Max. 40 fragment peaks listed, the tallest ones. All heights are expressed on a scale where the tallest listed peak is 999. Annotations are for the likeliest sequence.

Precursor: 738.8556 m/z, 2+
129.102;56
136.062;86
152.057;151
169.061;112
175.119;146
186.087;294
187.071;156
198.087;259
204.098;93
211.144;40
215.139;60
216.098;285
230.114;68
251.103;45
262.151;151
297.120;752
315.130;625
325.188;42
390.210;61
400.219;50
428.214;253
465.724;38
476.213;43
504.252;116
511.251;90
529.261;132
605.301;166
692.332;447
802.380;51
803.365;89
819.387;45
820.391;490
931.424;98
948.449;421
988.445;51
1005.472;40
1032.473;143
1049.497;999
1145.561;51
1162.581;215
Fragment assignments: 1049.497 y(9); 297.120 b(3)-H2O; 315.130 b(3); 820.391 y(7); 692.332 y(6); 948.449 y(8); 216.098 internal SQ; 198.087 internal SQ-H2O; 428.214 b(4); 1162.581 y(10); 605.301 y(5); 187.071 b(2); 262.151 y(2); 175.119 y(1); 1032.473 y(9)-NH3; 529.261 b(5); 504.252 y(4); 169.061 b(2)-H2O; 931.424 y(8)-NH3; 511.251 b(5)-H2O; 803.365 y(7)-NH3; 230.114 internal TQ; 390.210 y(3); 215.139 internal IT; 1145.561 y(10)-NH3; 802.380 y(7)-H2O; 400.219 a(4); 465.724 y(8)-H2O²⁺
Ranked matches:
1. (ac)-GSQITQQSTNQSR, 90%
Molecular formula: C57H97N21O25
Explained intensity: 87%
From protein: Cyclin-dependent kinase 9 (CDK9, P50750)
Protein positions: 346-358
Organism: Homo sapiens
Measured neutral mass: 1475.697 Da
Order not fixed by the main ion series: G1-S2

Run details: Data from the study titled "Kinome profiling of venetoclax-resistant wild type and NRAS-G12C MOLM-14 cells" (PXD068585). The sample was sourced from Homo sapiens. Experimental condition: strain: MOLM-14; material: cells; genotype: NRAS G12C; extract: multiplexed kinase inhibitor bead enrichment. Proteins were digested with trypsin. Instrument: Q Exactive HF, HCD.